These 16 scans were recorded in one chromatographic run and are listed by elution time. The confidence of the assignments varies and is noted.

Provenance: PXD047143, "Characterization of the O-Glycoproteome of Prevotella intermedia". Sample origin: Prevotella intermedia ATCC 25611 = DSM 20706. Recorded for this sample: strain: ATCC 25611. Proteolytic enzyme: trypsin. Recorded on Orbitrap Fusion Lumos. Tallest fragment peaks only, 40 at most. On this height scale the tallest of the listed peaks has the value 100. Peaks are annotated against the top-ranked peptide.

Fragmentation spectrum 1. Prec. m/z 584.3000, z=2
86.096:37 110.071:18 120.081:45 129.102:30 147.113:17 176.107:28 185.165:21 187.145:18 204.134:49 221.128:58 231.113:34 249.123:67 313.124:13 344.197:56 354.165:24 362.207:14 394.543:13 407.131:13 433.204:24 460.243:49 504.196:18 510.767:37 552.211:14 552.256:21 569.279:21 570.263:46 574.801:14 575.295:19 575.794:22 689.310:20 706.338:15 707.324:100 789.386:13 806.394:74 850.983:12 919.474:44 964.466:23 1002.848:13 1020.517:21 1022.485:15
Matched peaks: 147.113 (y1), 204.134 (y2), 433.204 (y4), 570.263 (y5), 707.324 (y6), 354.165 (y6++), 806.394 (y7), 919.474 (y8), 460.243 (y8++), 1020.517 (y9), 510.767 (y9++), 249.123 (b2), 362.207 (b3), 964.466 (b8), 129.102 (y1-H2O), 231.113 (b2-H2O), 344.197 (b3-H2O), 221.128 (a2), 575.295 (precursor-H2O++), 575.794 (precursor-NH3++), 504.196 (int(HHNN(deam))), 86.096 (immonium L/I), 110.071 (immonium H), 120.081 (immonium F)
Interpretation: FTIVHHNN(deam)GK - 0.98

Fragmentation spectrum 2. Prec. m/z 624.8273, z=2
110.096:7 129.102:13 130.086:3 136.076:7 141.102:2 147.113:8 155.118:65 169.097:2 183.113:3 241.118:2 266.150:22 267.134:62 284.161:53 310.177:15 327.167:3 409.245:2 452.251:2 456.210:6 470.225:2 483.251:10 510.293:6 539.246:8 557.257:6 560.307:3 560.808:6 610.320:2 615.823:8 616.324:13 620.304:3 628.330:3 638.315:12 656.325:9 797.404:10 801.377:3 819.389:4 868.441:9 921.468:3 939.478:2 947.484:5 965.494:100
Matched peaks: 147.113 (y1), 310.177 (y2), 409.245 (y3), 510.293 (y4), 797.404 (y7), 868.441 (y8), 965.494 (y9), 483.251 (y9++), 284.161 (b2), 452.251 (b4), 610.320 (b6), 939.478 (b9), 129.102 (y1-H2O), 130.086 (y1-NH3), 947.484 (y9-H2O), 266.150 (b2-H2O), 267.134 (b2-NH3), 921.468 (b9-H2O), 615.823 (precursor-H2O++), 141.102 (int(PA-CO)), 169.097 (int(PA)), 327.167 (int(PAGT)), 456.210 (int(PAGTE)), 557.257 (int(PAGTET)), 136.076 (immonium Y)
Interpretation: (+26)-EKPAGTETVYK - 0.80

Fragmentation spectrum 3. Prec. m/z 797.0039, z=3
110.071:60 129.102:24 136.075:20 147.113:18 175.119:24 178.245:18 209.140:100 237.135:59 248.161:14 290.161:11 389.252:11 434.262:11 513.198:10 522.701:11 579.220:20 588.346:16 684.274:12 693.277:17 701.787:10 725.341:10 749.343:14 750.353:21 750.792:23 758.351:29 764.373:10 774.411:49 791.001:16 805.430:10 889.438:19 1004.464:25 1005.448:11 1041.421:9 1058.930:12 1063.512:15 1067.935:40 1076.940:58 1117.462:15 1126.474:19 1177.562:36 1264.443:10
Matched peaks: 175.119 (y1), 389.252 (y3), 588.346 (y5), 774.411 (y7), 889.438 (y8), 1004.464 (y9), 579.220 (y10++), 1041.421 (y18++), 1076.940 (y19++), 1126.474 (y20++), 237.135 (b2), 1005.448 (b9), 693.277 (b12++), 750.792 (b13++), 1067.935 (y19-H2O++), 1117.462 (y20-H2O++), 290.161 (b3-H2O), 684.274 (b12-H2O++), 209.140 (a2), 791.001 (precursor-H2O+++), 513.198 (int(YAYD)), 110.071 (immonium H), 136.075 (immonium Y)
Interpretation: HVAGQYAYDNLDDDGEAQTLR with a calcium ion in place of two protons (+37.947 Da) (unlocalised) - 0.90

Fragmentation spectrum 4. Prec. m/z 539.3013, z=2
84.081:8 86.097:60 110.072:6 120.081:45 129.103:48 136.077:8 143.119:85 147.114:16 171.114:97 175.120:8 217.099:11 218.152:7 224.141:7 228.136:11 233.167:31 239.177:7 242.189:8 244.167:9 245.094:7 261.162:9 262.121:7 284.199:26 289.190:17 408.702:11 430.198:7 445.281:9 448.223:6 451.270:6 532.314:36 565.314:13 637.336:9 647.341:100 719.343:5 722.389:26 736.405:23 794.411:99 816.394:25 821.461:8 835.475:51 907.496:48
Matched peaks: 147.114 (y1), 218.152 (y2), 289.190 (y3), 445.281 (y5), 532.314 (y6), 647.341 (y7), 794.411 (y8), 907.496 (y9), 171.114 (b2), 284.199 (b3), 129.103 (y1-H2O), 143.119 (a2), 228.136 (int(GVA)), 233.167 (int(LF-CO)), 261.162 (int(LF)), 84.081 (immonium K-NH3), 86.097 (immonium L/I), 120.081 (immonium F)
Interpretation: AVLFN(deam)SGVAAK - 0.99
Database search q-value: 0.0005
Organism: Prevotella intermedia

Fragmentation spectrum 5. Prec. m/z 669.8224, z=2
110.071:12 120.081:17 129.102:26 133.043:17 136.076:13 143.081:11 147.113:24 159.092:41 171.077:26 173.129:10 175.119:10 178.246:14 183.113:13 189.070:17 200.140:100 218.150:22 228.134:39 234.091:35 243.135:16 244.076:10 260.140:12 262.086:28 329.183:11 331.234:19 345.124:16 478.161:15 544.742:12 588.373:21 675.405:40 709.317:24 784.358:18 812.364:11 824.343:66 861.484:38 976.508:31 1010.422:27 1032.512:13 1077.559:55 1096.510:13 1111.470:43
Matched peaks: 147.113 (y1), 218.150 (y2), 331.234 (y3), 588.373 (y6), 675.405 (y7), 861.484 (y8), 976.508 (y9), 1077.559 (y10), 262.086 (b2), 478.161 (b4), 129.102 (y1-H2O), 200.140 (y2-H2O), 244.076 (b2-H2O), 345.124 (b3-H2O), 133.043 (a1), 234.091 (a2), 159.092 (immonium W)
Interpretation: C(cam)TTDWSSGLIAK - 0.99
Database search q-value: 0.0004

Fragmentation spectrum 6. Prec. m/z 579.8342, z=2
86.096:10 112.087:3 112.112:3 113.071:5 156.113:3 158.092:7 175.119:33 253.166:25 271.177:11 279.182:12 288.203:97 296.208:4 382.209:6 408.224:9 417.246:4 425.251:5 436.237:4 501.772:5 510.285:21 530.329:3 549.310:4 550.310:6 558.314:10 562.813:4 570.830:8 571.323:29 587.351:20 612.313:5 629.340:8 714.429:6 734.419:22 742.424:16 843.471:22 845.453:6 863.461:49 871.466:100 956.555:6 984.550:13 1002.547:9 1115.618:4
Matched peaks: 175.119 (y1), 288.203 (y2), 417.246 (y3), 530.329 (y4), 587.351 (y5), 734.419 (y6), 863.461 (y7), 510.285 (y8++), 296.208 (b2), 425.251 (b3), 629.340 (b5), 742.424 (b6), 871.466 (b7), 436.237 (b7++), 984.550 (b8), 158.092 (y1-NH3), 271.177 (y2-NH3), 845.453 (y7-H2O), 501.772 (y8-NH3++), 279.182 (b2-NH3), 408.224 (b3-NH3), 612.313 (b5-NH3), 112.112 (a1), 714.429 (a6), 843.471 (a7), 956.555 (a8), 570.830 (precursor-H2O++), 571.323 (precursor-NH3++), 86.096 (immonium L/I), 112.087 (immonium R-NH3)
Interpretation: (+26)-LREFGLELR - 0.90
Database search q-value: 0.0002

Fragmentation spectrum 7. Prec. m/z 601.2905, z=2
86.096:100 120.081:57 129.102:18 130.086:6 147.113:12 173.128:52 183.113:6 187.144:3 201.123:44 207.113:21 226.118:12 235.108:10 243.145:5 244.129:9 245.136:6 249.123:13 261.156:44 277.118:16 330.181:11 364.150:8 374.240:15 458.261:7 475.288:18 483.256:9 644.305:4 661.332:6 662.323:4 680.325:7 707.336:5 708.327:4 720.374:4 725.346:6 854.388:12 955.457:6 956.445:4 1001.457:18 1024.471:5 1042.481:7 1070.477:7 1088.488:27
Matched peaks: 147.113 (y1), 261.156 (y2), 374.240 (y3), 129.102 (y1-H2O), 130.086 (y1-NH3), 243.145 (y2-H2O), 244.129 (y2-NH3), 86.096 (immonium L/I), 120.081 (immonium F)
Interpretation: (+26)-YMC(cam)SFILNK - 0.40

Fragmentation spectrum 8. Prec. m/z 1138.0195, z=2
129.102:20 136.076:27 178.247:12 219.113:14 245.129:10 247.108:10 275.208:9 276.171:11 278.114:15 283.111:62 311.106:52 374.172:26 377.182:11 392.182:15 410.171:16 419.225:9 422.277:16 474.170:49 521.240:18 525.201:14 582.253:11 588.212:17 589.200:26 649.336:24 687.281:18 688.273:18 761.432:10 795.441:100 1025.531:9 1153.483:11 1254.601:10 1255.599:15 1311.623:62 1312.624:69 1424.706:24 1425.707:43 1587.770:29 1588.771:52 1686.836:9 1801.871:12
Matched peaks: 275.208 (y2), 422.277 (y3), 795.441 (y6), 1025.531 (y8), 1254.601 (y10), 1311.623 (y11), 1424.706 (y12), 1587.770 (y13), 1686.836 (y14), 1801.871 (y15), 311.106 (b2), 474.170 (b3), 589.200 (b4), 129.102 (y1-H2O), 247.108 (b2-CH4SO), 410.171 (b3-CH4SO), 525.201 (b4-CH4SO), 283.111 (a2), 245.129 (int(PF)), 276.171 (int(FK)), 374.172 (int(EPF)), 521.240 (int(PFEF)), 649.336 (int(PFEFK)), 136.076 (immonium Y), 1255.599 (y10 isotope), 1312.624 (y11 isotope), 1588.771 (y13 isotope)
Interpretation: M(ox)YYN(deam)VYIGDNTEPFEFKK - 0.85; or M(ox)YYNVYIGDNTEPFEFKK picked at isotope +1 - 0.15
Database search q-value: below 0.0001

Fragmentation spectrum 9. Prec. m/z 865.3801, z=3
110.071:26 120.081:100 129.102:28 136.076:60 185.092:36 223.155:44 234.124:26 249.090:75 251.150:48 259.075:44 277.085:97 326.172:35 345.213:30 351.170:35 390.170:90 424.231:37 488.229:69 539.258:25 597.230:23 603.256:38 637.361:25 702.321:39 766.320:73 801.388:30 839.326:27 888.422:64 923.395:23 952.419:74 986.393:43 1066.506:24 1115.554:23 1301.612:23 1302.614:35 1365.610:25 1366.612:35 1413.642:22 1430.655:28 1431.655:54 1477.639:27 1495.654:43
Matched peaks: no ion series assigned
Interpretation: no confident match

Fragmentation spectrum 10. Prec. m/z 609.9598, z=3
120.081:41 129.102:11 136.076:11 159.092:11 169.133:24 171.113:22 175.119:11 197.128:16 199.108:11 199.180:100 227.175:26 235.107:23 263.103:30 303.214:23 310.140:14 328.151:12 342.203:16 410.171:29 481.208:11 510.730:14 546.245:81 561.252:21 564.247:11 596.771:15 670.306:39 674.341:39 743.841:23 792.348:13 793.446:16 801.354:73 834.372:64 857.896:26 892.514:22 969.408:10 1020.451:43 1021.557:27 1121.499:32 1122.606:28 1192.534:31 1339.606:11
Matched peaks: 175.119 (y1), 546.245 (y4), 674.341 (y5), 834.372 (y6), 1020.451 (y7), 510.730 (y7++), 1121.499 (y8), 561.252 (y8++), 1192.534 (y9), 596.771 (y9++), 1339.606 (y10), 670.306 (y10++), 743.841 (y11++), 801.354 (y12++), 857.896 (y13++), 227.175 (b2), 342.203 (b3), 792.348 (y12-H2O++), 199.180 (a2), 235.107 (int(DF-CO)), 263.103 (int(DF)), 410.171 (int(DFF)), 481.208 (int(DFFA)), 120.081 (immonium F), 159.092 (immonium W)
Interpretation: IIDFFATWC(cam)KPC(cam)NR - 0.99
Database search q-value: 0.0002

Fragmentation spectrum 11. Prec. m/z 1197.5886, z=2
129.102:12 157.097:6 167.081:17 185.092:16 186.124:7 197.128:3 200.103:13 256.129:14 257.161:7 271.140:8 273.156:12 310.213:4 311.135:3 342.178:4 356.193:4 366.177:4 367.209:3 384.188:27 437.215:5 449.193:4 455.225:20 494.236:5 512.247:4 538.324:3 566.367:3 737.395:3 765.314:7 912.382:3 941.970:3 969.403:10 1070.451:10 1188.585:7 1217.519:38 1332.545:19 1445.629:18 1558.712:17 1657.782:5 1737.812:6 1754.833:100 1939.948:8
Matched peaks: 449.193 (y3), 765.314 (y6), 912.382 (y7), 969.403 (y8), 1070.451 (y9), 1217.519 (y10), 1332.545 (y11), 1445.629 (y12), 1558.712 (y13), 1657.782 (y14), 1754.833 (y15), 941.970 (y16++), 1939.948 (y17), 185.092 (b2), 256.129 (b3), 384.188 (b4), 455.225 (b5), 512.247 (b6), 737.395 (b8), 1737.812 (y15-NH3), 167.081 (b2-H2O), 366.177 (b4-H2O), 437.215 (b5-H2O), 494.236 (b6-H2O), 157.097 (a2), 356.193 (a4), 1188.585 (precursor-H2O++), 186.124 (int(GK)), 197.128 (int(PV)), 200.103 (int(AQ)), 257.161 (int(AGK)), 271.140 (int(AAQ)), 310.213 (int(PVL)), 342.178 (int(AAQA)), 538.324 (int(PVLLD))
Interpretation: (ac)-AAAQAGKPVLLDFTGFGC(cam)VNC(cam)R - 0.90
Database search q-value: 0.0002

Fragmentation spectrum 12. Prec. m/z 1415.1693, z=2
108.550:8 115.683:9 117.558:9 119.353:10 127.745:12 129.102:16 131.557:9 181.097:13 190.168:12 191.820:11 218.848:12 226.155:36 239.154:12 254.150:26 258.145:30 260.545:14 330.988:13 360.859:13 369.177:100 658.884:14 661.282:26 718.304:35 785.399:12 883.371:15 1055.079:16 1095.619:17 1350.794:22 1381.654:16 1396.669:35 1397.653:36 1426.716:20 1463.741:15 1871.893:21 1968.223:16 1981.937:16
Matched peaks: 1095.619 (y9), 1426.716 (y12), 254.150 (b2), 369.177 (b3), 661.282 (b5), 718.304 (b6), 129.102 (y1-H2O), 258.145 (y2-NH3), 1981.937 (y17-NH3), 226.155 (a2)
Interpretation: (+26)-NLDYEGIQSNGWTDDEHTNLLIQK - 0.40

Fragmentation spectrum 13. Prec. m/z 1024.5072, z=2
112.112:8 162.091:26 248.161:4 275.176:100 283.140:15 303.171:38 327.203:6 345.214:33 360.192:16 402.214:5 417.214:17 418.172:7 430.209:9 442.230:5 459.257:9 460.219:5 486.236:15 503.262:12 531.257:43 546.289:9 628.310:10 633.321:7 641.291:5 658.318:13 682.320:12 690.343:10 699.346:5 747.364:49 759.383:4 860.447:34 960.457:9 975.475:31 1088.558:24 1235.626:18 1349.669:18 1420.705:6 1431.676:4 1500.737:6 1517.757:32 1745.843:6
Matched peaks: 248.161 (y2), 345.214 (y3), 459.257 (y4), 546.289 (y5), 633.321 (y6), 690.343 (y7), 747.364 (y8), 860.447 (y9), 975.475 (y10), 1088.558 (y11), 1235.626 (y12), 1349.669 (y13), 1420.705 (y14), 1517.757 (y15), 759.383 (y15++), 1745.843 (y18), 303.171 (b2), 360.192 (b3), 417.214 (b4), 531.257 (b5), 628.310 (b6), 699.346 (b7), 960.457 (b9), 327.203 (y3-H2O), 442.230 (y4-NH3), 1500.737 (y15-NH3), 682.320 (b7-NH3), 112.112 (a1), 275.176 (a2), 503.262 (a5), 283.140 (int(NPA)), 430.209 (int(PANF)), 658.318 (int(PANFLD))
Interpretation: (+26)-LYGGNPANFLDIGGSSNPTK - 0.90
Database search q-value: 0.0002
Organism: Prevotella intermedia

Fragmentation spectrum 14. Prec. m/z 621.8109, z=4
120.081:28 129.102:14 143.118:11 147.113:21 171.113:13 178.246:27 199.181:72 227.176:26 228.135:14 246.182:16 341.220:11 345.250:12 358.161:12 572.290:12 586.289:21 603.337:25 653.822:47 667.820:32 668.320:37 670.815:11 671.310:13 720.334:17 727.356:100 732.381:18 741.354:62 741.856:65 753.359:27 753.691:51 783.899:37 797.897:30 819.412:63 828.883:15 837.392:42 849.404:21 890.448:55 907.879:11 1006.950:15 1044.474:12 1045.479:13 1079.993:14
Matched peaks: 147.113 (y1), 246.182 (y2), 345.250 (y3), 603.337 (y5), 732.381 (y6), 819.412 (y7), 890.448 (y8), 1044.474 (y19++), 1079.993 (y20++), 227.176 (b2), 849.404 (b8), 129.102 (y1-H2O), 1006.950 (y18-H2O++), 199.181 (a2), 228.135 (int(VAG)), 341.220 (int(IVAG)), 358.161 (int(EEV)), 120.081 (immonium F)
Interpretation: IIVAGLEDPGPAYFIASEEEVVK, carrying a calcium ion in place of two protons (+37.947 Da) at an undetermined site - 0.90

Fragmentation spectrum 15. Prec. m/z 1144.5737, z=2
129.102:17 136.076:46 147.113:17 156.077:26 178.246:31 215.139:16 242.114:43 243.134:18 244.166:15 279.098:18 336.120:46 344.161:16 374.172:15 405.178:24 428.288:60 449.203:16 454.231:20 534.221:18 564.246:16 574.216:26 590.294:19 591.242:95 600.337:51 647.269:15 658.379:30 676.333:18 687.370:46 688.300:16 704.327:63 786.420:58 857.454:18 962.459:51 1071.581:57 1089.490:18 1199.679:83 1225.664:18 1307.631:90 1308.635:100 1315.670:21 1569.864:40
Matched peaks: 147.113 (y1), 600.337 (y5), 687.370 (y6), 1071.581 (y10), 1315.670 (y12), 279.098 (b2), 336.120 (b3), 449.203 (b4), 129.102 (y1-H2O), 454.231 (int(PQID)), 136.076 (immonium Y)
Interpretation: DYGLYVYVTE(me)DGLVSPQIDK - 0.20; or DYGLYVYVTE(me)DGIVSPQIDK - 0.20

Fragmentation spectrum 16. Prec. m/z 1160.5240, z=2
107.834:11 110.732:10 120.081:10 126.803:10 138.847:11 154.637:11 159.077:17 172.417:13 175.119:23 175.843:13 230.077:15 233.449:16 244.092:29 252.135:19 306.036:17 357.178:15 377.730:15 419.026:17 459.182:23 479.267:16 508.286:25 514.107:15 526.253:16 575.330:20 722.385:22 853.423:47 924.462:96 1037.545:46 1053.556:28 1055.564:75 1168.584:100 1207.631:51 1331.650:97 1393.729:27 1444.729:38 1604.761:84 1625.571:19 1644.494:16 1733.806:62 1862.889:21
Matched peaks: 175.119 (y1), 508.286 (y4), 722.385 (y6), 853.423 (y7), 924.462 (y8), 1037.545 (y9), 1168.584 (y10), 1331.650 (y11), 1444.729 (y12), 1604.761 (y13), 1733.806 (y14), 159.077 (b2), 459.182 (b5), 230.077 (int(DN))
Interpretation: GTDNAQEC(cam)LYMLAMAE(me)YGLR - 0.90
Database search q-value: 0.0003